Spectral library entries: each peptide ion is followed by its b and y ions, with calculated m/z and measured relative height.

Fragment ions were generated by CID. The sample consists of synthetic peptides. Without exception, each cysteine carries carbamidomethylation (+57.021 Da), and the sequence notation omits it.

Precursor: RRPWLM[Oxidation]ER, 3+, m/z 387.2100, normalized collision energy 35
157.108 = 10 b2++
175.119 = 59 y1
205.635 = 2 b3++
226.102 = 2 y3++
282.644 = 5 y4++
298.674 = 4 b4++
304.162 = 9 y2
313.210 = 7 b2
355.216 = 12 b5++
375.684 = 8 y5++
410.262 = 3 b3
424.210 = 19 y6++
428.734 = 10 b6++
451.197 = 29 y3
493.255 = 100 b7++
502.261 = 48 y7++
564.281 = 17 y4
709.426 = 1 b5
750.360 = 1 y5
847.413 = 5 y6

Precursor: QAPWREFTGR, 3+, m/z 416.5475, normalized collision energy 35
167.098 = 1 y3++
175.119 = 8 y1
200.103 = 19 b2
232.140 = 7 y2
240.632 = 2 y4++
297.156 = 2 b3
305.153 = 2 y5++
320.172 = 1 b5++
333.188 = 27 y3
383.204 = 42 y6++
384.693 = 4 b6++
458.227 = 2 b7++
476.243 = 14 y7++
480.257 = 9 y4
483.235 = 1 b4
524.770 = 100 y8++
537.262 = 2 b9++
560.288 = 34 y9++
609.299 = 3 y5
639.336 = 1 b5

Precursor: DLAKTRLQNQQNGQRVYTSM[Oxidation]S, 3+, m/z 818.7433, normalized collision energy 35
229.118 = 1 b2
253.085 = 5 y2
265.153 = 1 b5++
300.155 = 3 b3
340.117 = 5 y3
343.203 = 2 b6++
428.250 = 2 b4
430.203 = 1 y7++
441.165 = 7 y4
463.775 = 4 b8++
494.232 = 1 y8++
520.796 = 4 b9++
529.298 = 5 b5
584.825 = 8 b10++
604.228 = 7 y5
643.793 = 3 y11++
648.855 = 5 b11++
685.399 = 12 b6
703.297 = 7 y6
705.876 = 25 b12++
798.416 = 21 b14++
798.483 = 21 b7
859.398 = 10 y7
876.467 = 22 b15++
885.415 = 3 y15++
926.001 = 25 b16++
926.542 = 33 b8
963.466 = 8 y16++
987.456 = 9 y8
1007.532 = 100 b17++
1013.990 = 57 y17++
1040.585 = 13 b9
1044.478 = 25 y9
1058.056 = 46 b18++
1078.037 = 28 y18++
1101.572 = 41 b19++
1113.556 = 29 y19++
1158.521 = 14 y10
1168.643 = 4 b10
1175.090 = 4 b20++
1286.579 = 4 y11
1296.702 = 1 b11
1410.745 = 1 b12
1414.638 = 1 y12
1467.766 = 1 b13
1528.681 = 2 y13
1656.740 = 1 y14

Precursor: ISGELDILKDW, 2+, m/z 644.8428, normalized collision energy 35
201.123 = 8 b2
205.097 = 13 y1
258.145 = 2 b3
320.124 = 62 y2
387.187 = 35 b4
395.211 = 1 y6++
448.219 = 100 y3
451.753 = 1 y7++
485.284 = 2 b9++
500.271 = 21 b5
516.274 = 1 y8++
542.798 = 18 b10++
544.785 = 5 y9++
561.303 = 90 y4
588.301 = 10 y10++
615.298 = 35 b6
674.387 = 35 y5
728.383 = 62 b7
789.414 = 86 y6
841.467 = 72 b8
902.498 = 55 y7
969.562 = 53 b9
1031.541 = 5 y8
1084.589 = 68 b10
1088.562 = 55 y9
1175.594 = 24 y10

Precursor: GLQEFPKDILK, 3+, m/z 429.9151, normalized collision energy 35
147.113 = 1 y1
171.113 = 8 b2
187.144 = 1 y3++
260.197 = 1 y2
299.171 = 1 b3
308.705 = 1 y5++
357.231 = 1 y6++
373.281 = 7 y3
430.766 = 1 y7++
458.232 = 1 b8++
488.308 = 1 y4
495.287 = 12 y8++
514.774 = 1 b9++
559.316 = 100 y9++
571.316 = 1 b10++
575.282 = 1 b5
615.858 = 1 y10++
616.403 = 1 y5
672.335 = 1 b6
713.456 = 1 y6
860.524 = 1 y7
915.457 = 1 b8
989.567 = 1 y8
1028.541 = 1 b9

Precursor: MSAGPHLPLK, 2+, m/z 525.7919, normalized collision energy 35
219.080 = 9 b2
260.197 = 5 y2
290.117 = 5 b3
291.129 = 1 b6++
304.200 = 7 y5++
347.138 = 8 b4
352.726 = 3 y6++
357.250 = 51 y3
381.237 = 19 y7++
396.197 = 2 b8++
416.756 = 100 y8++
444.191 = 3 b5
452.739 = 8 b9++
460.272 = 59 y9++
470.334 = 21 y4
581.250 = 13 b6
607.393 = 4 y5
694.334 = 63 b7
704.445 = 34 y6
761.467 = 34 y7
791.387 = 6 b8
832.504 = 31 y8
904.471 = 42 b9
919.536 = 27 y9

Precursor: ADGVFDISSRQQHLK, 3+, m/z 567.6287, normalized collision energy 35
187.071 = 2 b2
199.132 = 1 y3++
244.093 = 2 b3
260.197 = 1 y2
263.161 = 1 y4++
327.190 = 1 y5++
343.161 = 3 b4
397.256 = 1 y3
405.241 = 1 y6++
448.757 = 1 y7++
490.230 = 3 b5
492.273 = 3 y8++
524.757 = 1 b10++
548.815 = 4 y9++
588.786 = 1 b11++
605.257 = 1 b6
606.328 = 6 y10++
652.815 = 1 b12++
653.373 = 1 y5
679.862 = 100 y11++
718.341 = 1 b7
721.345 = 1 b13++
729.397 = 4 y12++
757.907 = 37 y13++
777.887 = 1 b14++
805.373 = 1 b8
809.474 = 1 y6
815.421 = 5 y14++
892.405 = 1 b9
896.506 = 1 y7
983.538 = 1 y8
1048.506 = 1 b10
1096.622 = 1 y9
1304.623 = 1 b12

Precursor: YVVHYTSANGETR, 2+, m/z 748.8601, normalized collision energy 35
263.139 = 6 b2
276.167 = 15 y2
362.207 = 2 b3
382.192 = 2 b6++
405.209 = 2 y3
418.199 = 1 y8++
461.227 = 1 b8++
462.231 = 7 y4
499.266 = 26 b4
518.248 = 1 b9++
568.260 = 71 y10++
576.274 = 12 y5
611.280 = 1 b11++
617.794 = 53 y11++
647.311 = 10 y6
661.804 = 3 b12++
662.330 = 36 b5
667.328 = 5 y12++
734.343 = 28 y7
763.377 = 9 b6
835.390 = 95 y8
850.409 = 4 b7
921.446 = 6 b8
998.454 = 100 y9
1035.489 = 3 b9
1092.511 = 1 b10
1135.513 = 24 y10
1221.553 = 13 b11
1234.581 = 7 y11
1322.601 = 2 b12
1333.650 = 1 y12

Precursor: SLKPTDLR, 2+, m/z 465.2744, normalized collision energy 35
175.119 = 2 y1
201.123 = 1 b2
288.203 = 100 y2
301.169 = 1 y5++
329.218 = 2 b3
365.216 = 20 y6++
403.230 = 1 y3
421.758 = 1 y7++
426.271 = 1 b4
504.278 = 1 y4
527.319 = 1 b5
601.330 = 53 y5
642.346 = 92 b6
729.425 = 5 y6
755.430 = 1 b7
842.509 = 1 y7